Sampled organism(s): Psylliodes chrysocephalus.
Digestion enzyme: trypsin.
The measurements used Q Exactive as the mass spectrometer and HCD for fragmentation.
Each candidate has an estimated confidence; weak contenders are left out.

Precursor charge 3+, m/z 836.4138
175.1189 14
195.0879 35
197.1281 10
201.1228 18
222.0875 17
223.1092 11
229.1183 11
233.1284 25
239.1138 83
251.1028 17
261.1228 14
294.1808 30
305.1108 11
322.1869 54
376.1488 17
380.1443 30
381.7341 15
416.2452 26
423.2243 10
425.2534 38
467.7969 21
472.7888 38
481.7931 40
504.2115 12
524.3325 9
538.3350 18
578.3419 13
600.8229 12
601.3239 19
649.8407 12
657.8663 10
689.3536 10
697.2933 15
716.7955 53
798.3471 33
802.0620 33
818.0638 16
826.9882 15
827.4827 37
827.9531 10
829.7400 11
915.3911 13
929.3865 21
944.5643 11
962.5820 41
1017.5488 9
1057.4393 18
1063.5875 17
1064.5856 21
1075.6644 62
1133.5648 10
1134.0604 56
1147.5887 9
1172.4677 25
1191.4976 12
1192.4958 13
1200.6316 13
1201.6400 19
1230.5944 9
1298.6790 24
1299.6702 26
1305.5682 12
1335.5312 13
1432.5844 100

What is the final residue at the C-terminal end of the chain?
Arginine, written R.

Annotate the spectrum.
175.1189 y1, 201.1228 internal SL, 233.1284 internal PY-CO, 261.1228 internal PY, 322.1869 y2, 376.1488 internal PYD, 381.7341 b7++, 416.2452 b8-H2O++, 425.2534 b8++, 472.7888 b9-H2O++, 481.7931 b9++, 504.2115 internal PYDQ, 538.3350 b10++, 578.3419 b5, 697.2933 y5, 716.7955 y11++, 798.3471 y6, 929.3865 y7, 944.5643 b9-H2O, 962.5820 b9, 1057.4393 y8, 1075.6644 b10, 1172.4677 y9, 1335.5312 y10, 1432.5844 y11

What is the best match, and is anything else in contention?
KQLAHIASLIPYDQMTMEDFR
Match probability: 90%

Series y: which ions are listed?
y1, y2, y5, y6, y7, y8, y9, y10 and y11.

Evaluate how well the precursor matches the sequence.
Calculated m/z: 836.4189; error: -6.1 ppm.

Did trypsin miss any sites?
Total missed: 1 (after K1).

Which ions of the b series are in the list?
b5, b7, b8, b9 and b10.